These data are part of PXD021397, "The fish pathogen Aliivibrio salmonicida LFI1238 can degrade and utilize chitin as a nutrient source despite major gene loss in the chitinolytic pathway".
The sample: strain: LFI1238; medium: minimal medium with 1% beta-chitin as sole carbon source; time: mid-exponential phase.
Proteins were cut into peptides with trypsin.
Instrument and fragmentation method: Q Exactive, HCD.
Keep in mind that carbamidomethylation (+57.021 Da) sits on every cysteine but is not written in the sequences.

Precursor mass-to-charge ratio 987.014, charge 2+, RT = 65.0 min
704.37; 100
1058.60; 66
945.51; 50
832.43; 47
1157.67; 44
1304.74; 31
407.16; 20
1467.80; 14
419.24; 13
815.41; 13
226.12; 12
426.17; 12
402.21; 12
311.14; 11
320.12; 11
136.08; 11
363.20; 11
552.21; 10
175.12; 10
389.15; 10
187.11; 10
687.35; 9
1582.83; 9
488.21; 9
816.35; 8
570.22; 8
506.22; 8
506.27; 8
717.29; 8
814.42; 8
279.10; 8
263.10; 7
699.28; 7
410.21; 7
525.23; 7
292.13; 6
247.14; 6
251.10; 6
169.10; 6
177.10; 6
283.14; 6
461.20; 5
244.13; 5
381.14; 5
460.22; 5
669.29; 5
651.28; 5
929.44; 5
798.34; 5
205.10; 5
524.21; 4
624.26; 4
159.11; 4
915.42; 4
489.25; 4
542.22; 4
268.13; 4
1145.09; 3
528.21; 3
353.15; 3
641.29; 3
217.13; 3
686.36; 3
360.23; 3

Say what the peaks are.
175.12 (y1 +R), 419.24 (y3 +PF), 506.27 (y4 +S), 704.37 (y6 +PT), 832.43 (y7 +Q), 945.51 (y8 +L), 1058.60 (y9 +L), 1157.67 (y10 +V), 1304.74 (y11 +F), 1467.80 (y12 +Y), 1582.83 (y13 +D), 187.11 (b2 +VS), 244.13 (b3 +G), 506.22 (b5 +FD), 669.29 (b6 +Y), 915.42 (b8 +FV), 402.21 (y3-NH3), 489.25 (y4-NH3), 686.36 (y6-H2O), 687.35 (y6-NH3), 814.42 (y7-H2O), 815.41 (y7-NH3), 169.10 (b2-H2O), 226.12 (b3-H2O), 488.21 (b5-H2O), 651.28 (b6-H2O), 798.34 (b7-H2O), 159.11 (a2), 641.29 (a6), 177.10 (internal GF-CO), 205.10 (internal GF), 247.14 (internal FV), 251.10 (internal DY-CO), 263.10 (internal FD), 279.10 (internal DY), 283.14 (internal YF-CO), 292.13 (internal SGF), 311.14 (internal YF), 320.12 (internal GFD), 360.23 (internal FVL), 407.16 (internal SGFD), 410.21 (internal YFV), 426.17 (internal FDY), 525.23 (internal DYFV), 136.08 (immonium Y)

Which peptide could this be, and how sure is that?
VSGFDYFVLLQPTSPFR
Confidence in the match: confident, 99%

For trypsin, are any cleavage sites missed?
No.

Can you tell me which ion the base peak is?
m/z 704.37 is y6: the last 6 residues (PTSPFR), charge 1+.

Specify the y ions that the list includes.
y1, y3, y4, y6, y7, y8, y9, y10, y11, y12 and y13.

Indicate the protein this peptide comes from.
N-acylneuraminate cytidylyltransferase (neuA, B6EHC0), residues 93 to 109.